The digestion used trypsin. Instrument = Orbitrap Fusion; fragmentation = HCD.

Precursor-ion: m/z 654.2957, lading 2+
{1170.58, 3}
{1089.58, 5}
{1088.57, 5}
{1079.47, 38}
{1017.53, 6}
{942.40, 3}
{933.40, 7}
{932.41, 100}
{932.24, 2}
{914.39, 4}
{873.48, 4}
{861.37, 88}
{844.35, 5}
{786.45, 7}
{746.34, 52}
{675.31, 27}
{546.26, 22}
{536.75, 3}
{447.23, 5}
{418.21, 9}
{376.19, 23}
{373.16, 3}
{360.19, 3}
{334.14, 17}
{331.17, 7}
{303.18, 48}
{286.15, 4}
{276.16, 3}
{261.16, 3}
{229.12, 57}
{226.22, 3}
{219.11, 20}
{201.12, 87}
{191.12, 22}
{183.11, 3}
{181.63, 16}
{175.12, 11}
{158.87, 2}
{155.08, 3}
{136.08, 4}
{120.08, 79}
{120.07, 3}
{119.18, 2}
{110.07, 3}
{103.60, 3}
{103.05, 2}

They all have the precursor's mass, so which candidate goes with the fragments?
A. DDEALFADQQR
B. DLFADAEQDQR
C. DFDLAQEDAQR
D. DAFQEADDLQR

B: DLFADAEQDQR. How many b and y ions match? 3 for A, 12 for B, 3 for C and 3 for D.

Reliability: 0.99
Peak assignments: 932.41 = y8, 861.37 = y7, 201.12 = a2, 120.08 = imm. F, 229.12 = b2, 746.34 = y6, 303.18 = y2, 1079.47 = y9, 675.31 = y5, 376.19 = b3, 546.26 = y4, 191.12 = int. FA-CO, 219.11 = int. FA, 334.14 = int. FAD, 175.12 = y1, 418.21 = y3, 844.35 = y7-NH3, 447.23 = b4, 286.15 = y2-NH3, 914.39 = y8-H2O, 261.16 = int. LF